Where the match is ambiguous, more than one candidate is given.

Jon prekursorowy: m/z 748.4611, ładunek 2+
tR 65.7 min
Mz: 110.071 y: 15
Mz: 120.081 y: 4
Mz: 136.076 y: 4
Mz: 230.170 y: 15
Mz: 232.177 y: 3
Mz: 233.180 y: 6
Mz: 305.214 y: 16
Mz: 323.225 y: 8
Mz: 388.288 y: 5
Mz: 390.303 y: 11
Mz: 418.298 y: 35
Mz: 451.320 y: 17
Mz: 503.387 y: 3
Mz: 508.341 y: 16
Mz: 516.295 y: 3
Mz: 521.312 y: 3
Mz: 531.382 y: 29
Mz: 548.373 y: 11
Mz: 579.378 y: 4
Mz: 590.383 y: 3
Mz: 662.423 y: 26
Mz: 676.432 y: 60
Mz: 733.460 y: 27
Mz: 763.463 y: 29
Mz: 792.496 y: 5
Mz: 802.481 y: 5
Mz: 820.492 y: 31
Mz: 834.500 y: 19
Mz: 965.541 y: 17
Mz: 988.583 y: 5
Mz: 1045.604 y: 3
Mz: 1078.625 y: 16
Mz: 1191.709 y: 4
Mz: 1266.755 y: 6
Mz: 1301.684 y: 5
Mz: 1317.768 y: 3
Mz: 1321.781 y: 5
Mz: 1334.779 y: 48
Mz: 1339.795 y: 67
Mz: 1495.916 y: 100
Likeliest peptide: [TMTpro]-LLMASPAGK[TMTpro] (high)
Mods: a TMTpro tag on the N-terminus and a TMTpro tag on K9
Calculated mass: 1494.9089 Da
Precursor error: -0.8 ppm
Explained intensity: 69%
Cleavages seen: 8 of 8
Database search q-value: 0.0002
Taxon: Rattus norvegicus
Residues the ladder does not order: none
Assigned peaks: {"305.214": "cleaved tag", "390.303": "a1", "418.298": "b1", "451.320": "y1", "503.387": "a2", "508.341": "y2", "531.382": "b2", "579.378": "y3", "662.423": "b3", "676.432": "y4", "733.460": "b4", "763.463": "y5", "792.496": "a5", "802.481": "b5-H2O", "820.492": "b5", "834.500": "y6", "965.541": "y7", "988.583": "b7", "1045.604": "b8", "1078.625": "y8", "1495.916": "p"}

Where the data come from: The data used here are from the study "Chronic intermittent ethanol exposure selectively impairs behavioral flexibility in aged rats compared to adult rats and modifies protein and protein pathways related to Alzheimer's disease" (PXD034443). Sample species: Rattus norvegicus. Sample details: material: hippocampus; time: young adult (8 weeks old at start); tmt mix: ethanol gavage and water gavage rats; fraction: 23. The digesting enzyme was trypsin. Mass spectrometer used: Q Exactive HF.